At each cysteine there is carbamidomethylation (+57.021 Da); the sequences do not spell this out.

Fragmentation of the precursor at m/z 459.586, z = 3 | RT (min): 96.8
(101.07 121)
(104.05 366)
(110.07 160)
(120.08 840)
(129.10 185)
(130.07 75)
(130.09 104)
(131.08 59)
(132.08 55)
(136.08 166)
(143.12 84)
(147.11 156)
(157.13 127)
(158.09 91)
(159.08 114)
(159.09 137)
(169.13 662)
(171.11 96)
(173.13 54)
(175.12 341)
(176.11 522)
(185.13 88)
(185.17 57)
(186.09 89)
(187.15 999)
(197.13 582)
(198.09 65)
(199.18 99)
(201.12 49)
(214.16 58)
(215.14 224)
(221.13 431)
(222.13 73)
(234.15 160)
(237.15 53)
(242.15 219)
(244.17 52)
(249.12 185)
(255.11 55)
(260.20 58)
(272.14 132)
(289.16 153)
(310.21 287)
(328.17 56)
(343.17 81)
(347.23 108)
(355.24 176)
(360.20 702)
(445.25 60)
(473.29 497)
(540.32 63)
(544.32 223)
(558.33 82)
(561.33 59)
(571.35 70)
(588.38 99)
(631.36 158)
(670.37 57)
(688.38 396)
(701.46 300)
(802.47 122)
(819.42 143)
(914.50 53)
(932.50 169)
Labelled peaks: Imm-F = 120.08 | y3+ = 360.20 | PV-CO internal = 169.13 | PV internal = 197.13 | y4+ = 473.29 | a2+ = 221.13 | y7+ = 688.38 | Imm-M = 104.05 | y1+ = 175.12 | PVL internal = 310.21 | y5+ = 544.32 | b2+ = 249.12 | y9+ = 932.50 | y6+ = 631.36 | y2+ = 289.16 | y8+ = 819.42 | y2-NH3+ = 272.14 | AL-CO internal = 157.13 | SA internal = 159.08 | y1-NH3+ = 158.09 | AL internal = 185.13 | b5+ = 558.33 | y3-NH3+ = 343.17 | b5-H2O+ = 540.32 | b4+ = 445.25 | SA-CO internal = 131.08 | y7-H2O+ = 670.37 | b3-H2O+ = 328.17 | y4++ = 237.15 | y9-H2O+ = 914.50
Putative peptide: FTPVLMGSALANR, probability 99%
Cleavages seen: 10 of 12
Protein: Elongation factor G, mitochondrial (MEF1, Q5AL45)
Protein positions: 318-330
Species: Candida albicans
Neutral mass: 1375.736 Da
Order not shown by the fragments: F1-T2, P3-V4

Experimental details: The sample was sourced from Candida albicans. Recorded for this sample: material: isolated mitochondria; extract: FASP trypsin digest. Digestion of the proteins employed trypsin. Instrument = LTQ Orbitrap Elite; fragmentation = HCD.